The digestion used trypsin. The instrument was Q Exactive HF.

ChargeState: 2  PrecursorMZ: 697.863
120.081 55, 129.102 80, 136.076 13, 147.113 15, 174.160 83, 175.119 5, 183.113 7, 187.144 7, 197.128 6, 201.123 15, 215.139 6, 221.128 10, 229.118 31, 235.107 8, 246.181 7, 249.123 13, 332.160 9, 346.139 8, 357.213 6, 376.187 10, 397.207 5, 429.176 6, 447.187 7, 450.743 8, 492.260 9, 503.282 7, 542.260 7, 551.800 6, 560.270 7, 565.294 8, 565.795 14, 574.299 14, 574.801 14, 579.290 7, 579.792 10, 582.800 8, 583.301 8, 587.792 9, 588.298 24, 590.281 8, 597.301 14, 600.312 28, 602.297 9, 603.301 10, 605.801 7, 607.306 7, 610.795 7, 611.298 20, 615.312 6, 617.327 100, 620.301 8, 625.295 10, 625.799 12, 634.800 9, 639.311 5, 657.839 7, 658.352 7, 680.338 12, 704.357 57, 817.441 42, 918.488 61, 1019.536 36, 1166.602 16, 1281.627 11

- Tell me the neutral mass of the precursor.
  Multiplying (m/z − 1.00728) by 2 gives a neutral mass of 1393.711 Da.

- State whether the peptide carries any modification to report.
  None.

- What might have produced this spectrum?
  LDFTTLSNEQVK (0.99)

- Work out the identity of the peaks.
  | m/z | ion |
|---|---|
| 147.11 | y1 |
| 246.18 | y2 |
| 503.28 | y4 |
| 617.33 | y5 |
| 704.36 | y6 |
| 817.44 | y7 |
| 918.49 | y8 |
| 1019.54 | y9 |
| 1166.60 | y10 |
| 1281.63 | y11 |
| 229.12 | b2 |
| 376.19 | b3 |
| 129.10 | y1-18 |
| 357.21 | y3-17 |
| 450.74 | y8-18^2+ |
| 574.80 | y10-18^2+ |
| 560.27 | b5-18 |
| 201.12 | a2 |
| 187.14 | int(TL-28) |
| 197.13 | int(TL-18) |
| 215.14 | int(TL) |
| 221.13 | int(FT-28) |
| 249.12 | int(FT) |
| 120.08 | imm(F) |